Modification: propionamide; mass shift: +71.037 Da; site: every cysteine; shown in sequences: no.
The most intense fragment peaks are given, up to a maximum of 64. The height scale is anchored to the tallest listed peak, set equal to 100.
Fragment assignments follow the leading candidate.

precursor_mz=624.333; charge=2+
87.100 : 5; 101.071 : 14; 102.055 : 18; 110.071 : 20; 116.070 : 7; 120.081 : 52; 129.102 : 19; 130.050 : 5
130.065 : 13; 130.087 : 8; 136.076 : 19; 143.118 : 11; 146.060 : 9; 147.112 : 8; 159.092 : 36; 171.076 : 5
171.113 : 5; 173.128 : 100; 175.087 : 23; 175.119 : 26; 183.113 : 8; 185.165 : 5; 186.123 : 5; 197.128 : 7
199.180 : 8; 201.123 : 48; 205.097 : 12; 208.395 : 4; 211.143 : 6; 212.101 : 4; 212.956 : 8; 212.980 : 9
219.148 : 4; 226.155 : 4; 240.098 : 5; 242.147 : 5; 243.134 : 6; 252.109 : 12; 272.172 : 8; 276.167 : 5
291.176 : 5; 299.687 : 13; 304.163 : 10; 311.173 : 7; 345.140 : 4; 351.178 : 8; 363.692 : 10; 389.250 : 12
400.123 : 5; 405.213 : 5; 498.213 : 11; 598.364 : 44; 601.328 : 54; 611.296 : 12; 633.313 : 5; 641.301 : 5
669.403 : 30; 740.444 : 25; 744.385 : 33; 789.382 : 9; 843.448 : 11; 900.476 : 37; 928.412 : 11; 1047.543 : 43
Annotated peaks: 175.119: y1+ +R | 276.167: y2+ +T | 389.250: y3+ +L | 601.328: y5+ +PD | 843.448: y7+ +VE[Methyl] | 900.476: y8+ +G | 1047.543: y9+ +F | 201.123: b2+ +TV | 405.213: b4+ +FG | 744.385: b7+ +VE[Methyl]P | 363.692: y6-H2O++ | 183.113: b2-H2O+ | 173.128: a2+ | 205.097: internal FG | 243.134: internal VE[Methyl] | 304.163: internal VFG | 120.081: imm. F
Candidate peptides:
1) TVFGVE[Methyl]PDLTR (highly likely, 90%)
PTMs: methylation on E6 | Elemental formula: C56H90N14O18 | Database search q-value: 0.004 | Organism: Bos taurus | Order taken from the database: T1-V2, V5-E6

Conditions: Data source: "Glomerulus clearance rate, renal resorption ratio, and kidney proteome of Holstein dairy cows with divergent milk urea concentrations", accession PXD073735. The specimen is from Bos taurus. Kidney cortex and medulla powder was lysed, separated by SDS-PAGE, and each lane cut into 10 slices for in-gel trypsin digestion. Peptides were run on EASY-nLC 1200 C18 nanoLC with a Q Exactive HF Orbitrap; slice data merged per animal. Sample conditions: strain: German Holstein; material: kidney cortex and medulla; medium: total mixed ration, 15% crude protein. The proteins underwent trypsin digestion. MS used: Q Exactive HF.